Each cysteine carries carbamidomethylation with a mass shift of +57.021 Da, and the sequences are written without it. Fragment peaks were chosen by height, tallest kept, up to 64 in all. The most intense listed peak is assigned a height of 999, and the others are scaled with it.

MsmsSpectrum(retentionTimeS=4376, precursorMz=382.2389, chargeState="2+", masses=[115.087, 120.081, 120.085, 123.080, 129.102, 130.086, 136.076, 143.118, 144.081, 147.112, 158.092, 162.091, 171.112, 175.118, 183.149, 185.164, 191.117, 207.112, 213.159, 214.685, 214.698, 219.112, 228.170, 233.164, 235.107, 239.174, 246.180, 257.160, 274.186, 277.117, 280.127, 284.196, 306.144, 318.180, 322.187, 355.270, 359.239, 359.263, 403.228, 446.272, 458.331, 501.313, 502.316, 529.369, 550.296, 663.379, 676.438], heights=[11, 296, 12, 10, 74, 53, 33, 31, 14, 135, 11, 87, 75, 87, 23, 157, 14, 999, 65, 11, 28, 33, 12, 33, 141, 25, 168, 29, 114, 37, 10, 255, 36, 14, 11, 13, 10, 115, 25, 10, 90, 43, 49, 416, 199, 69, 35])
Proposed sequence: SFAVLVK
Probability: 0.99
Modified residues: none
Theoretical neutral mass: 762.4640 Da
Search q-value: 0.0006
Precursor neutral mass: 762.463 Da
Annotated peaks:
* 207.11 = a2+
* 529.37 = y5+
* 120.08 = imm(F)
* 284.20 = internal-AVL
* 246.18 = y2+
* 185.16 = internal-VL-CO
* 235.11 = b2+
* 147.11 = y1+
* 359.26 = y3+
* 458.33 = y4+
* 171.11 = internal-AV
* 129.10 = y1-H2O+
* 213.16 = internal-VL
* 130.09 = y1-NH3+
* 306.14 = b3+
* 676.44 = y6+
* 219.11 = internal-FA
* 143.12 = internal-AV-CO
* 318.18 = internal-FAV
* 191.12 = internal-FA-CO
* 228.17 = y2-H2O+

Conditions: The peptides come from proteins digested with trypsin. Data acquired on Q Exactive HF.